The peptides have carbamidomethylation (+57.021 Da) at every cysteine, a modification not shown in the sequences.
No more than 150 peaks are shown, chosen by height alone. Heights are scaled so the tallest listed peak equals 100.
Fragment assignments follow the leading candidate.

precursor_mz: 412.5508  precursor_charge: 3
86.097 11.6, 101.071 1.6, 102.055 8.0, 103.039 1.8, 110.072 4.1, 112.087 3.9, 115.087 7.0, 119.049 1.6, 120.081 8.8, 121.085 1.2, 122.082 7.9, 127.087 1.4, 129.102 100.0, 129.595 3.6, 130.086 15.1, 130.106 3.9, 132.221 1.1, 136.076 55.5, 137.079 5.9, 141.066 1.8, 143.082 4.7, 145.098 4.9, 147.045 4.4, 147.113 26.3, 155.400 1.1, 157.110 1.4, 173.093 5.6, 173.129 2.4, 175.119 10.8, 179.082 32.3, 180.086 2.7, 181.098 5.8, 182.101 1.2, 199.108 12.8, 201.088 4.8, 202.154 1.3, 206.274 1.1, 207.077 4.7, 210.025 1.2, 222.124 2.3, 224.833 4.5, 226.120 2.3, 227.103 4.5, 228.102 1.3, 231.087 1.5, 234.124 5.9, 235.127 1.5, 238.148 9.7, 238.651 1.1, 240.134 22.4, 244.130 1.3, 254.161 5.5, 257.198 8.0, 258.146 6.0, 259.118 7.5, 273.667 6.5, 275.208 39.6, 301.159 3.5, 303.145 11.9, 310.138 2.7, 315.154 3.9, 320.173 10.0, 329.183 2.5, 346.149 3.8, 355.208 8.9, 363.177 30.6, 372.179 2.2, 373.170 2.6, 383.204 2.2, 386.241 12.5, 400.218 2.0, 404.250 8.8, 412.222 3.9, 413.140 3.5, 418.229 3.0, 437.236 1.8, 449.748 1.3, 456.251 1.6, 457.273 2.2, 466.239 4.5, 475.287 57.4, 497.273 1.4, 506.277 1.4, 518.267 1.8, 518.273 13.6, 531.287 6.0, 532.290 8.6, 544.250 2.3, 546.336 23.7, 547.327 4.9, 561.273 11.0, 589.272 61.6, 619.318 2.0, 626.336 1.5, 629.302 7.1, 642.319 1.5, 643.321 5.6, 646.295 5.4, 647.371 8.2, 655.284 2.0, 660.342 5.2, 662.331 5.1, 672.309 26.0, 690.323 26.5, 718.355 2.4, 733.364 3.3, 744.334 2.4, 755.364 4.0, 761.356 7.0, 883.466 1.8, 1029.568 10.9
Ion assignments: 102.055: imm(E), 112.087: imm(R-NH3), 115.087: AA-CO internal, 129.102: y1-H2O, 129.595: y2-NH3++, 130.086: y1-NH3, 130.106: y1-H2O M+1, 136.076: imm(Y), 137.079: imm(Y) M+1, 143.082: AA internal, 145.098: TA-CO internal, 147.113: y1, 173.093: TA internal, 179.082: a1, 180.086: a1 M+1, 199.108: PE-CO internal, 201.088: AE internal, 207.077: b1, 226.120: TAA-H2O internal, 227.103: PE internal, 238.148: y4++, 238.651: y4++ M+1, 240.134: EK-H2O internal, 244.130: TAA internal, 254.161: RP internal, 257.198: y2-H2O, 258.146: EK internal, 273.667: y5++, 275.208: y2, 329.183: AEK internal, 346.149: b2-NH3, 363.177: b2, 372.179: b6-H2O++, 373.170: ETAA internal, 383.204: RPE internal, 386.241: y3-H2O, 400.218: AAEK internal, 404.250: y3, 437.236: y8++, 457.273: y4-H2O, 475.287: y4, 506.277: y9-H2O++, 589.272: b4, 647.371: y6, 672.309: b5-H2O, 690.323: b5, 733.364: a6, 744.334: b6-NH3, 761.356: b6, 1029.568: y9
Top candidate: (carb)-YRPETAAEKK
Confidence: 0.90
Runners-up: none found
Calculated monoisotopic mass: 1234.6306 Da
Error: -0.0 ppm
Explained intensity: 71%
Measured neutral mass: 1234.631 Da
Order taken from the database: P3-E4

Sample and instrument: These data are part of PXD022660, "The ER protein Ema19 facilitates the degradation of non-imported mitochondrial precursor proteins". The study's record names Chlamydomonas reinhardtii and Saccharomyces cerevisiae. Sample conditions: material: cell lysate; medium: full medium with 2% glucose; extract: GFP-Trap co-immunoprecipitation, on-bead tryptic digest. Enzyme used for proteolysis: trypsin. What were the spectra measured on? Q Exactive HF. Fragments with a clear isotope pattern were recalculated as singly charged ions.